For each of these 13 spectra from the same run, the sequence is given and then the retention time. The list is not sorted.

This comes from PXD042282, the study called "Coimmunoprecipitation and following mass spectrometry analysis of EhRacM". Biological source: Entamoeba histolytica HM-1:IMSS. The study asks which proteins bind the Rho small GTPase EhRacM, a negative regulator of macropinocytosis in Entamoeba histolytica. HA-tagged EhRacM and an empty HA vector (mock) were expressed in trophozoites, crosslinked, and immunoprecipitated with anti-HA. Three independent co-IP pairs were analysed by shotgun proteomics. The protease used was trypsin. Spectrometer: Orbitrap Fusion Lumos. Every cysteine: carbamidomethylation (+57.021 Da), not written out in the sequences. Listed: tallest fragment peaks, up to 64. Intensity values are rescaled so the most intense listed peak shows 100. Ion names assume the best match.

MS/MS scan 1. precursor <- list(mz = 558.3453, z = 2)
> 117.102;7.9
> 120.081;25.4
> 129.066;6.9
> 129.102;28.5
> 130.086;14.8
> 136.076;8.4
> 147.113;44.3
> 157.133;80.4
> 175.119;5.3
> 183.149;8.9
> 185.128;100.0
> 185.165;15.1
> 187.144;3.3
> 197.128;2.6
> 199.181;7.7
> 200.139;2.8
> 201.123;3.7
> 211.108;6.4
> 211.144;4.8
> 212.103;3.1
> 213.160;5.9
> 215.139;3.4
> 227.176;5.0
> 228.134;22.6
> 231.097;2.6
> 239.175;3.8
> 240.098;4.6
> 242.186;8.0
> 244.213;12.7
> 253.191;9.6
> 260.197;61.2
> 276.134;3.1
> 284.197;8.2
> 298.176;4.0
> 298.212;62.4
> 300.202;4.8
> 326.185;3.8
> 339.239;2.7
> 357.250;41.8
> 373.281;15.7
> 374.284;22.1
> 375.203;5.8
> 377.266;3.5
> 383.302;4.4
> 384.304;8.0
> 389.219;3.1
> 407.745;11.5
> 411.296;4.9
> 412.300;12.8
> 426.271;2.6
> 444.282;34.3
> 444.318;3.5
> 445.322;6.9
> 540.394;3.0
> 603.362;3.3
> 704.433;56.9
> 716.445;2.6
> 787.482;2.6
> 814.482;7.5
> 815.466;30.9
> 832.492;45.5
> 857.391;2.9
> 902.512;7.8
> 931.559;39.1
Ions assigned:
147.113 y1 +K
260.197 y2 +I
357.250 y3 +P
444.282 y4 +S
704.433 y6 +FL
832.492 y7 +Q
931.559 y8 +V
185.128 b2 +AL
284.197 b3 +V
129.102 y1-H2O
130.086 y1-NH3
242.186 y2-H2O
339.239 y3-H2O
426.271 y4-H2O
814.482 y7-H2O
815.466 y7-NH3
407.745 y7-H2O 2+
157.133 a2
183.149 PI-CO internal
185.165 LV-CO internal
200.139 VQ-CO internal
201.123 LS internal
211.144 PI internal
213.160 LV internal
228.134 VQ internal
276.134 QF internal
298.176 LSP internal
375.203 VQF internal
389.219 QFL internal
120.081 Imm-F
Proposed sequence: ALVQFLSPIK (99%)
Elution time: 72.7 minutes

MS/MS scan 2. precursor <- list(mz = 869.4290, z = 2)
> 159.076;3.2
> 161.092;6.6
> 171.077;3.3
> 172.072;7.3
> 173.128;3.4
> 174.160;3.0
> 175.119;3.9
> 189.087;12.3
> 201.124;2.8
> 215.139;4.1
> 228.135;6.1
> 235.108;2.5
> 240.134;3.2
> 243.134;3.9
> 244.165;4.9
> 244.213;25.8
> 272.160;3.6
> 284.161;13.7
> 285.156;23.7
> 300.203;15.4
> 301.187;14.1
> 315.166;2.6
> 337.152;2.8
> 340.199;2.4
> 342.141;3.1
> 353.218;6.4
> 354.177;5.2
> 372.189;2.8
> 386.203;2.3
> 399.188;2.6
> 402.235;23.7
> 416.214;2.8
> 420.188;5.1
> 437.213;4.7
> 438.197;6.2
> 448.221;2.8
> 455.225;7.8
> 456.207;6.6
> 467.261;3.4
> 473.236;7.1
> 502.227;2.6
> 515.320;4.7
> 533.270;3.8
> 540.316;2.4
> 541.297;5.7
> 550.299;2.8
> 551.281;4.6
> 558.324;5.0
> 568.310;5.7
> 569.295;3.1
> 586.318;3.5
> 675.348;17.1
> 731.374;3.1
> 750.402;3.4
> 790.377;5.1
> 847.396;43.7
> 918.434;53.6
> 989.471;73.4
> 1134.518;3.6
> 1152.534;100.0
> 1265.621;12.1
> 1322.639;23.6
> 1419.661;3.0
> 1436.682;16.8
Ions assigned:
244.165 y2 +PK
301.187 y3 +G
402.235 y4 +T
515.320 y5 +I
675.348 y6 +C
790.377 y7 +D
847.396 y8 +G
918.434 y9 +A
989.471 y10 +A
1152.534 y11 +Y
1265.621 y12 +L
1322.639 y13 +G
1436.682 y14 +N
189.087 b2 +TS
416.214 b4 +IN
473.236 b5 +G
586.318 b6 +L
1134.518 y11-H2O
171.077 b2-H2O
284.161 b3-H2O
399.188 b4-NH3
455.225 b5-H2O
456.207 b5-NH3
568.310 b6-H2O
569.295 b6-NH3
731.374 b7-H2O
1419.661 b14-H2O
161.092 a2
558.324 a6
159.076 TG internal
172.072 NG internal
173.128 SI-CO internal
201.124 SI internal
215.139 IT internal
228.135 IN internal
235.108 YA internal
272.160 ITG internal
285.156 ING internal
315.166 SIN internal
372.189 SING internal
448.221 NGLY internal
Proposed sequence: TSINGLYAAGDCITGPK (99%)
Elution time: 60.0 minutes

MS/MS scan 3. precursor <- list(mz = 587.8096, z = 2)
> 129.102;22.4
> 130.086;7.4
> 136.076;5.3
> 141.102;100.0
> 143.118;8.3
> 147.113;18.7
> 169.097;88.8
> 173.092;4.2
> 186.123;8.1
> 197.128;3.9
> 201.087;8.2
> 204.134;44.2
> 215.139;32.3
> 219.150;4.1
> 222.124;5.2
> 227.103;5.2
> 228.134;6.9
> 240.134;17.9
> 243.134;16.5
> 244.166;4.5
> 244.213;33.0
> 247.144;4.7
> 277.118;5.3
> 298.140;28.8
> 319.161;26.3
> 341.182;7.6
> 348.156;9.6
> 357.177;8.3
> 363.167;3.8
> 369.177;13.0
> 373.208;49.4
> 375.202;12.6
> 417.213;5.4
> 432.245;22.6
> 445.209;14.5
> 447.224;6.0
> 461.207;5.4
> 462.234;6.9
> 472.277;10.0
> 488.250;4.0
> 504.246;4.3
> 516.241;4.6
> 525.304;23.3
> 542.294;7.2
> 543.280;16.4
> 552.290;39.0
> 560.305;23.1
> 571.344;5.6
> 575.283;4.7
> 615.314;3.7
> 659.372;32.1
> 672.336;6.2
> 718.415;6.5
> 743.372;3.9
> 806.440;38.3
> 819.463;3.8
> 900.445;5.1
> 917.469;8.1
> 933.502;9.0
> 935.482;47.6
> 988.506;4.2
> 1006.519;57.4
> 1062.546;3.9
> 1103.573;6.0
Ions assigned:
147.113 y1 +K
204.134 y2 +G
319.161 y3 +D
432.245 y4 +I
560.305 y5 +Q
659.372 y6 +V
806.440 y7 +F
935.482 y8 +E
1006.519 y9 +A
1103.573 y10 +P
552.290 y10 2+
169.097 b2 +AP
240.134 b3 +A
369.177 b4 +E
516.241 b5 +F
615.314 b6 +V
743.372 b7 +Q
129.102 y1-H2O
130.086 y1-NH3
186.123 y2-H2O
542.294 y5-H2O
543.280 y5-NH3
917.469 y8-H2O
988.506 y9-H2O
222.124 b3-H2O
141.102 a2
341.182 a4
488.250 a5
173.092 AE-CO internal
201.087 AE internal
219.150 FV-CO internal
228.134 VQ internal
247.144 FV internal
277.118 EF internal
298.140 PAE internal
348.156 AEF internal
357.177 QID internal
375.202 FVQ internal
445.209 PAEF internal
447.224 AEFV internal
504.246 EFVQ internal
672.336 PAEFVQ internal
Proposed sequence: APAEFVQIDGK (99%)
Elution time: 52.1 minutes

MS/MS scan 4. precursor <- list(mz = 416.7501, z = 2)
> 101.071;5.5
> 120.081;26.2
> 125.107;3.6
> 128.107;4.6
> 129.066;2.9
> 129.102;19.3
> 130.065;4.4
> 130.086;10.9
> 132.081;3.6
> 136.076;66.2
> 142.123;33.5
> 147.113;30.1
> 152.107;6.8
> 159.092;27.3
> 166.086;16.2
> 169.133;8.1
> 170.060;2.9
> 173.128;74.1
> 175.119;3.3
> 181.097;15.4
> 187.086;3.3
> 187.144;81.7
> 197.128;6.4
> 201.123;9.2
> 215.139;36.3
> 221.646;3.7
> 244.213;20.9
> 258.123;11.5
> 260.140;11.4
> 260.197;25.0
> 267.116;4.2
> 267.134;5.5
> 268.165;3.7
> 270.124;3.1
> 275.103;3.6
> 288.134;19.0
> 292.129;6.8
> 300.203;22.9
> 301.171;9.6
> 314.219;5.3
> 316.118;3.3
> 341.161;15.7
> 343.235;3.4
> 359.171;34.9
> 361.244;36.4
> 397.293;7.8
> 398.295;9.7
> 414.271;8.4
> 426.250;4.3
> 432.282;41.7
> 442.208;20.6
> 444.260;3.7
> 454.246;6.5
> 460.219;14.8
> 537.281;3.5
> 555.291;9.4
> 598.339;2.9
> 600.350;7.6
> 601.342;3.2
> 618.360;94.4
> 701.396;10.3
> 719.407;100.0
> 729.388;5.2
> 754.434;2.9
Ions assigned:
147.113 y1 +K
260.197 y2 +I
361.244 y3 +T
432.282 y4 +A
618.360 y5 +W
719.407 y6 +T
215.139 b2 +IT
129.102 y1-H2O
130.086 y1-NH3
343.235 y3-H2O
414.271 y4-H2O
600.350 y5-H2O
301.171 y5-NH3 2+
701.396 y6-H2O
197.128 b2-H2O
454.246 b4-H2O
555.291 b5-H2O
187.144 a2
258.123 WA internal
260.140 TW-CO internal
270.124 TW-H2O internal
288.134 TW internal
341.161 TWA-H2O internal
359.171 TWA internal
460.219 TWAT internal
159.092 Imm-W
Proposed sequence: ITWATIK (99%)
Elution time: 54.8 minutes

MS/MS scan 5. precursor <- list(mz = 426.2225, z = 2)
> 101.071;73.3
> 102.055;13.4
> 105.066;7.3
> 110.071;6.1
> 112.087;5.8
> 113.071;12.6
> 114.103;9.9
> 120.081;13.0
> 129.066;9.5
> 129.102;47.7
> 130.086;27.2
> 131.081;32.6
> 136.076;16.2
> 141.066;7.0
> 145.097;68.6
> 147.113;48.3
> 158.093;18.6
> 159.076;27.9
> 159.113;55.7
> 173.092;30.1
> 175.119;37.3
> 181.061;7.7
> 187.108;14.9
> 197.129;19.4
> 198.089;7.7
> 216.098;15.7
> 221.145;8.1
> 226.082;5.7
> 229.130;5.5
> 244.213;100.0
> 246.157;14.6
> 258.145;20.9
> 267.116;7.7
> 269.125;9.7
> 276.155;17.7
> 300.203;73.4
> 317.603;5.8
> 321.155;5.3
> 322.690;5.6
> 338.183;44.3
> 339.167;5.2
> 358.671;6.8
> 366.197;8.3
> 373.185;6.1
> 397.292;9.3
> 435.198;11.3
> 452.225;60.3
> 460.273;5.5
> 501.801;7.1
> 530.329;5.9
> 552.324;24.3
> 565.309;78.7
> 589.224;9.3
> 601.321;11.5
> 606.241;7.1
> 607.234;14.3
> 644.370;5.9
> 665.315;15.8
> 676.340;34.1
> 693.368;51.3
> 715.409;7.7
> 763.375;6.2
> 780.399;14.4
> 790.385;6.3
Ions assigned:
175.119 y1 +R
338.183 y2 +Y
452.225 y3 +N
565.309 y4 +I
693.368 y5 +Q
780.399 y6 +S
159.076 b2 +AS
158.093 y1-NH3
321.155 y2-NH3
435.198 y3-NH3
676.340 y5-NH3
763.375 y6-NH3
141.066 b2-H2O
269.125 b3-H2O
131.081 a2
101.071 Imm-Q
112.087 Imm-R-NH3
136.076 Imm-Y
Proposed sequence: ASQINYR (99%)
Elution time: 26.2 minutes

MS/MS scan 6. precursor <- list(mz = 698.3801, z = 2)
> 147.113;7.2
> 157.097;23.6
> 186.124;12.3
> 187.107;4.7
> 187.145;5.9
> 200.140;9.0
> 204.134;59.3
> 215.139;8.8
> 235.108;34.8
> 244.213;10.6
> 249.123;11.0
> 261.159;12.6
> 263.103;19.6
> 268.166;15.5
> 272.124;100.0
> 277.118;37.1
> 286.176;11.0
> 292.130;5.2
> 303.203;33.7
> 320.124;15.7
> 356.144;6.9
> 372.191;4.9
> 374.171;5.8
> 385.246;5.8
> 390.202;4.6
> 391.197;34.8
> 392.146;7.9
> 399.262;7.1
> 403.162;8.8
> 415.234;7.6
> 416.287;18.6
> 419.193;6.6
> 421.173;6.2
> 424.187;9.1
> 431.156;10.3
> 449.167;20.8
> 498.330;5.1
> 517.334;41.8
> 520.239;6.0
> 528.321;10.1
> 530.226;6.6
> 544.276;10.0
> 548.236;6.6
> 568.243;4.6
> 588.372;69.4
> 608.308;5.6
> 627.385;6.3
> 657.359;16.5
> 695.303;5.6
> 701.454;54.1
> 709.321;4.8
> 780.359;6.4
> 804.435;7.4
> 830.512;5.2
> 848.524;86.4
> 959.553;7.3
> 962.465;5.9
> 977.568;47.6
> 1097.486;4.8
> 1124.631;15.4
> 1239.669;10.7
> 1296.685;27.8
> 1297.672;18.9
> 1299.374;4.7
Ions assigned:
147.113 y1 +K
204.134 y2 +G
303.203 y3 +V
416.287 y4 +L
517.334 y5 +T
588.372 y6 +A
701.454 y7 +L
848.524 y8 +F
977.568 y9 +E
1124.631 y10 +F
1239.669 y11 +D
1296.685 y12 +G
157.097 b2 +VG
272.124 b3 +D
419.193 b4 +F
548.236 b5 +E
695.303 b6 +F
186.124 y2-H2O
187.107 y2-NH3
286.176 y3-NH3
399.262 y4-NH3
830.512 y8-H2O
959.553 y9-H2O
530.226 b5-H2O
962.465 b9-H2O
391.197 a4
520.239 a5
187.145 TL-CO internal
215.139 TL internal
235.108 DF-CO internal
249.123 FE-CO internal
261.159 FL internal
263.103 DF internal
277.118 FE internal
320.124 GDF internal
372.191 EFL-H2O internal
385.246 ATLV internal
390.202 EFL internal
392.146 DFE internal
424.187 FEF internal
449.167 GDFE internal
Proposed sequence: VGDFEFLATLVGK (99%)
Elution time: 87.1 minutes

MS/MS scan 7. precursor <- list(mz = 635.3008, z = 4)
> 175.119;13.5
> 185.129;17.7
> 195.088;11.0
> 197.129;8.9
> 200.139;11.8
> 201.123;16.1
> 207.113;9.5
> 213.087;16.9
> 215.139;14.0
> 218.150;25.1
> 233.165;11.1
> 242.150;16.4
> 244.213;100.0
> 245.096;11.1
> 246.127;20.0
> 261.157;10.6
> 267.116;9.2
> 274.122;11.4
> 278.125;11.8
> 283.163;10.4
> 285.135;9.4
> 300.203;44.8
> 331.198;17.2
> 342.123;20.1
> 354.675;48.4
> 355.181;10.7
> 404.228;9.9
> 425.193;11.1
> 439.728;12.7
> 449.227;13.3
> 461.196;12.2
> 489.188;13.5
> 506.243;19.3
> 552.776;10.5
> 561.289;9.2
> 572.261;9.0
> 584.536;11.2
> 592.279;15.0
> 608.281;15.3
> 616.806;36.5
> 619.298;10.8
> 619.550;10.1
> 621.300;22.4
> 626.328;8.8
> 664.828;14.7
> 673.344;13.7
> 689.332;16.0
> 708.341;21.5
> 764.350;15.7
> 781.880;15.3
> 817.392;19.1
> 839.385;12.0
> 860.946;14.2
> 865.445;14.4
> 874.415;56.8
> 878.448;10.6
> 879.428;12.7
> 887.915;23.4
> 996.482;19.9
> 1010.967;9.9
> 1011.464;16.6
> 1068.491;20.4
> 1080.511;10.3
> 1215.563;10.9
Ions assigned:
218.150 y2 +AK
404.228 y3 +W
689.332 y6 +GNN
817.392 y8 +GA
874.415 y9 +G
1011.464 y10 +H
506.243 y10 2+
1068.491 y11 +G
1215.563 y12 +F
608.281 y12 2+
664.828 y13 2+ +I
781.880 y15 2+ +SF
839.385 y16 2+ +D
887.915 y17 2+ +P
592.279 y17 3+
342.123 b3 +M(ox)GH
489.188 b4 +F
245.096 b4 2+
764.350 b6 +FK
1010.967 b19 2+
200.139 y2-H2O
201.123 y2-NH3
278.125 b3-CH4SO
425.193 b4-CH4SO
572.261 b5-CH4SO
461.196 a4
619.298 p-CH4SO 4+
619.550 p-CH4SO 4+ iso1
Proposed sequence: M(ox)GHFFKPDSFIFGHGGAGNNWAK (99%)
Elution time: 63.8 minutes

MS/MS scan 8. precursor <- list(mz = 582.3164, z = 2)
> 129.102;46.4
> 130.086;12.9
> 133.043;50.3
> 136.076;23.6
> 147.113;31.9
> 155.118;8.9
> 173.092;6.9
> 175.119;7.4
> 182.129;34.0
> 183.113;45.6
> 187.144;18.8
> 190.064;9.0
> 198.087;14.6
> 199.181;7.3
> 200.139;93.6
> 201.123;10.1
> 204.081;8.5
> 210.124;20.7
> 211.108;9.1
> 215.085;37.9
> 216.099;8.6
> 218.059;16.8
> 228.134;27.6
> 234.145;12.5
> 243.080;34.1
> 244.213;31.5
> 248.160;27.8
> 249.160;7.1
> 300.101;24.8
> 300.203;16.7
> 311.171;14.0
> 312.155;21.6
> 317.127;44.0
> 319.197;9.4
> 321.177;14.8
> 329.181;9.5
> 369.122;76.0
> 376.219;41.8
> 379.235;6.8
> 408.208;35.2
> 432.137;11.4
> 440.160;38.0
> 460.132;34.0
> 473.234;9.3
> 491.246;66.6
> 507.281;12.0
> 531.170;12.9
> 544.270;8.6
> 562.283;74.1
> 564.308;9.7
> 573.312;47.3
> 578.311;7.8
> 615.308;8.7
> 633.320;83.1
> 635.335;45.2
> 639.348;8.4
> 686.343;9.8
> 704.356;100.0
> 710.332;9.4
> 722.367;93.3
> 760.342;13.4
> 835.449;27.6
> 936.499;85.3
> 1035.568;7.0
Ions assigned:
147.113 y1 +K
234.145 y2 +S
321.177 y3 +S
408.208 y4 +S
507.281 y5 +V
578.311 y6 +A
635.335 y7 +G
722.367 y8 +S
835.449 y9 +L
936.499 y10 +T
1035.568 y11 +V
228.134 b2 +QV
329.181 b3 +T
129.102 y1-H2O
130.086 y1-NH3
704.356 y8-H2O
210.124 b2-H2O
211.108 b2-NH3
311.171 b3-H2O
312.155 b3-NH3
639.348 b7-H2O
200.139 a2
573.312 p-H2O 2+
183.113 VT-H2O internal
198.087 SGA-H2O internal
201.123 VT internal
216.099 SGA internal
Proposed sequence: QVTLSGAVSSSK (99%)
Elution time: 38.6 minutes

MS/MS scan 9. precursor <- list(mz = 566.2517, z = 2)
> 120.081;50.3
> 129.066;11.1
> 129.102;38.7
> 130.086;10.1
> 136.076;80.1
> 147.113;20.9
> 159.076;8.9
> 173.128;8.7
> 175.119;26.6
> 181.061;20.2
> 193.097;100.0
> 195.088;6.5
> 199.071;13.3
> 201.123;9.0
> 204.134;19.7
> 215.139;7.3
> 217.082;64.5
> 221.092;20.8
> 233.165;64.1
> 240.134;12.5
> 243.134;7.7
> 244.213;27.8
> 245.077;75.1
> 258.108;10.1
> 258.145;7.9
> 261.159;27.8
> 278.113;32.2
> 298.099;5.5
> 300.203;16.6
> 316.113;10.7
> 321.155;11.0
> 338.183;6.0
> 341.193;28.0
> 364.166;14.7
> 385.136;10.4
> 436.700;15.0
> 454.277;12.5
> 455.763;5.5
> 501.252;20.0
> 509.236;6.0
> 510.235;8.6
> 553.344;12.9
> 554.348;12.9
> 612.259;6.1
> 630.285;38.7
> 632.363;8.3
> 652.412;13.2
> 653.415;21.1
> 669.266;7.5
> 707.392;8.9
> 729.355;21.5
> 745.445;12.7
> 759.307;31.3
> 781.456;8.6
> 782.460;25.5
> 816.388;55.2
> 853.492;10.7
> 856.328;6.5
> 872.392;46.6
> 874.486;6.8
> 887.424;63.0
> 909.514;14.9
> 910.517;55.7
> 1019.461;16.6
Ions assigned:
175.119 y1 +R
338.183 y2 +Y
501.252 y3 +Y
630.285 y4 +E
729.355 y5 +V
816.388 y6 +S
887.424 y7 +A
245.077 b2 +DE
316.113 b3 +A
321.155 y2-NH3
298.099 b3-H2O
385.136 b4-H2O
217.082 a2
240.134 ASV-H2O internal
258.145 ASV internal
136.076 Imm-Y
Proposed sequence: DEASVEYYR (99%)
Another precursor seems to contribute: GYGAEVVLHGK (2+), giving y1 147.113, y2 204.134, b2 221.092, b3 278.113, y3 341.193, y4 454.277, y5 553.344, y6 652.412, y7 781.456, y9 909.514
Elution time: 40.2 minutes

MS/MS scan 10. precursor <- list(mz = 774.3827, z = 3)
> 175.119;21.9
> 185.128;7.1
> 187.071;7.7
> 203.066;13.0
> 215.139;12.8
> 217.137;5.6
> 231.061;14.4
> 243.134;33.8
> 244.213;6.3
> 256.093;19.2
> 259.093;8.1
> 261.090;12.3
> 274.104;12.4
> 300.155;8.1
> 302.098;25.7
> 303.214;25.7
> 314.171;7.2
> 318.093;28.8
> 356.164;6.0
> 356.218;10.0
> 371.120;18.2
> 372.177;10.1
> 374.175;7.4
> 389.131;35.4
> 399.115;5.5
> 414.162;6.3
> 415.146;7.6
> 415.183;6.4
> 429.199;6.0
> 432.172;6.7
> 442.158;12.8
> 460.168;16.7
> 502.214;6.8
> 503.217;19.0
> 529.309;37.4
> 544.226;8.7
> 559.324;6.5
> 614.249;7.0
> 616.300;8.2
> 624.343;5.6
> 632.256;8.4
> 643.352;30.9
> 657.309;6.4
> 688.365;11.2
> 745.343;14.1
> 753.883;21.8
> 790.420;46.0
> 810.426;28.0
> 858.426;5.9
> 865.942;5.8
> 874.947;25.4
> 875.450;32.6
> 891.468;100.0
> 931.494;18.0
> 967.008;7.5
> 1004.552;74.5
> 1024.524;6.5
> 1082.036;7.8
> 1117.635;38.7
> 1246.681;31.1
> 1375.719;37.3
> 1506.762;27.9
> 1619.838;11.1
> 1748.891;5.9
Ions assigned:
175.119 y1 +R
303.214 y2 +K
529.309 y4 +PE
643.352 y5 +N
790.420 y6 +F
891.468 y7 +T
1004.552 y8 +L
1117.635 y9 +L
559.324 y9 2+
1246.681 y10 +E
1375.719 y11 +E
688.365 y11 2+
1506.762 y12 +M
753.883 y12 2+
1619.838 y13 +L
810.426 y13 2+
1748.891 y14 +E
874.947 y14 2+
931.494 y15 2+ +L
967.008 y16 2+ +A
1024.524 y17 2+ +D
1082.036 y18 2+ +D
274.104 b3 +ASD
389.131 b4 +D
460.168 b5 +A
865.942 y14-H2O 2+
256.093 b3-H2O
371.120 b4-H2O
442.158 b5-H2O
432.172 a5
185.128 AL internal
187.071 DA internal
203.066 SD internal
215.139 LT internal
231.061 DD internal
243.134 LE internal
259.093 EE internal
261.090 ME internal
300.155 DAL internal
302.098 DDA internal
314.171 ALE internal
318.093 SDD internal
356.164 ELM-H2O internal
356.218 LEL internal
372.177 EEL internal
374.175 ELM internal
415.183 DDAL internal
429.199 DALE internal
503.217 ELME internal
875.450 y14 2+ iso1
Proposed sequence: ASDDALELMEELLTFNPEKR (99%)
Elution time: 90.8 minutes

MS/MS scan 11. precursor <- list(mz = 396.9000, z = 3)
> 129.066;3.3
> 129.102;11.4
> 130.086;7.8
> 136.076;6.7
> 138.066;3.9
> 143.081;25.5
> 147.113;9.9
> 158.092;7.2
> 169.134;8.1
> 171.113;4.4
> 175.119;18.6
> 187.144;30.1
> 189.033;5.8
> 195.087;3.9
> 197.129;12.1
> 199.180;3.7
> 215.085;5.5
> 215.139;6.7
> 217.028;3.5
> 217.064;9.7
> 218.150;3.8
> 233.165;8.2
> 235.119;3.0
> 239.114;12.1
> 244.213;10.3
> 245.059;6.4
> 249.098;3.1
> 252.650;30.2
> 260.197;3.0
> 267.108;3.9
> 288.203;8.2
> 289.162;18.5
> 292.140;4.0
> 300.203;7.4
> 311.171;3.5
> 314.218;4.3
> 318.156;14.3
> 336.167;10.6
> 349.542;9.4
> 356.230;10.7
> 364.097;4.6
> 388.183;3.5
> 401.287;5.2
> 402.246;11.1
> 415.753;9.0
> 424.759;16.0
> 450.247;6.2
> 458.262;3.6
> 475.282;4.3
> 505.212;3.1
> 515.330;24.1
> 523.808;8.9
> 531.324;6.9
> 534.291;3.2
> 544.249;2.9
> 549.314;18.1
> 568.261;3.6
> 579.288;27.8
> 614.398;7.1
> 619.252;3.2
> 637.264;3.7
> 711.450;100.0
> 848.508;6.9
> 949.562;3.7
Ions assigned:
175.119 y1 +R
288.203 y2 +I
401.287 y3 +I
515.330 y4 +N
614.398 y5 +V
711.450 y6 +P
356.230 y6 2+
848.508 y7 +H
424.759 y7 2+
949.562 y8 +T
475.282 y8 2+
523.808 y9 2+ +P
349.542 y9 3+
143.081 b2 +AA
158.092 y1-NH3
311.171 PVN internal
318.156 PTH-H2O internal
336.167 PTH internal
Proposed sequence: AAPTHPVNIIR (99%)
Elution time: 37.3 minutes

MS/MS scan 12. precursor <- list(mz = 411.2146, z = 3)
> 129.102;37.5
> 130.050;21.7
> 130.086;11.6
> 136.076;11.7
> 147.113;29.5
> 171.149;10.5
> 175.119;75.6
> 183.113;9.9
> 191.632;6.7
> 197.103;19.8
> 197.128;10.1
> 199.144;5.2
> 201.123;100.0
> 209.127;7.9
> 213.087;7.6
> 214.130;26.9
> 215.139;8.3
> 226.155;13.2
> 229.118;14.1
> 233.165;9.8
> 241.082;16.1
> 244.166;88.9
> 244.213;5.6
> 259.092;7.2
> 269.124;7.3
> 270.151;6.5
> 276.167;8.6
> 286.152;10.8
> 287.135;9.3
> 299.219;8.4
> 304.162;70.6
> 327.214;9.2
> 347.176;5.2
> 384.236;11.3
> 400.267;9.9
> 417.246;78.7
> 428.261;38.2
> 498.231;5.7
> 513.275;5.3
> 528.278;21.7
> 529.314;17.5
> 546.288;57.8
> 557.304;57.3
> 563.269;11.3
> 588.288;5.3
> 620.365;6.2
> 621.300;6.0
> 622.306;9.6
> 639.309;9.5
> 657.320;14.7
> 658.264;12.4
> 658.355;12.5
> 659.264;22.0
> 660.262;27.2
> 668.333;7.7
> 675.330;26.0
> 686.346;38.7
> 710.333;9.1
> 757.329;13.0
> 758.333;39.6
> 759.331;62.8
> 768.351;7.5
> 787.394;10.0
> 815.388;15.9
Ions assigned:
175.119 y1 +R
304.162 y2 +E
417.246 y3 +I
209.127 y3 2+
546.288 y4 +E
675.330 y5 +E
214.130 b2 +GR
327.214 b3 +L
428.261 b4 +T
557.304 b5 +E
686.346 b6 +E
815.388 b7 +E
286.152 y2-H2O
287.135 y2-NH3
528.278 y4-H2O
657.320 y5-H2O
197.103 b2-NH3
270.151 b5-H2O 2+
668.333 b6-H2O
299.219 a3
400.267 a4
658.355 a6
787.394 a7
197.128 LT-H2O internal
215.139 LT internal
241.082 EE-H2O internal
259.092 EE internal
Proposed sequence: GRLTEEEIER (99%)
Elution time: 32.8 minutes

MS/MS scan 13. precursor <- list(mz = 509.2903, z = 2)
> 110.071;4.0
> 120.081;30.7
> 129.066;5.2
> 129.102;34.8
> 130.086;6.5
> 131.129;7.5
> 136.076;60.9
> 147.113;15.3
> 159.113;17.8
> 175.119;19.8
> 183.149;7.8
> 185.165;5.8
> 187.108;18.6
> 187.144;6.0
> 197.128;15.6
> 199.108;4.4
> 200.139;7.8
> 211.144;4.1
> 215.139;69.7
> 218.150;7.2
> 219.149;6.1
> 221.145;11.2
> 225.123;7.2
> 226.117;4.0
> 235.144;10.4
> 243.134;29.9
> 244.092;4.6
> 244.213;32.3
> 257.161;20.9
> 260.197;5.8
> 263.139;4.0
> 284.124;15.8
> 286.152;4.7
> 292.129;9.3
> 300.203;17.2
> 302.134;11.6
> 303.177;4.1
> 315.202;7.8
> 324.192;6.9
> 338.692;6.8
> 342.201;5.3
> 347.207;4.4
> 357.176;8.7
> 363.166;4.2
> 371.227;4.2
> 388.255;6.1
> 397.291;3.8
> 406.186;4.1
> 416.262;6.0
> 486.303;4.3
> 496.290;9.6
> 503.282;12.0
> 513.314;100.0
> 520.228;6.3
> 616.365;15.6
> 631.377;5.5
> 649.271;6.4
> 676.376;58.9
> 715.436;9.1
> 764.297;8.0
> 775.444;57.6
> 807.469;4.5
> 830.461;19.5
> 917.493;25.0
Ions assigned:
175.119 y1 +R
303.177 y2 +Q
416.262 y3 +L
513.314 y4 +P
257.161 y4 2+
676.376 y5 +Y
338.692 y5 2+
775.444 y6 +V
243.134 b2 +EI
342.201 b3 +V
286.152 y2-NH3
496.290 y4-NH3
225.123 b2-H2O
324.192 b3-H2O
215.139 a2
183.149 PL-CO internal
211.144 PL internal
235.144 VY-CO internal
263.139 VY internal
136.076 Imm-Y
Proposed sequence: EIVYPLQR (99%)
Another precursor seems to contribute: VSDVIDQLK (2+), giving y1 147.113, b2 187.108, y2 260.197, b3 302.134, y3 388.255, y4 503.282, y5 616.365, y6 715.436, y7 830.461, y8 917.493
Elution time: 51.9 minutes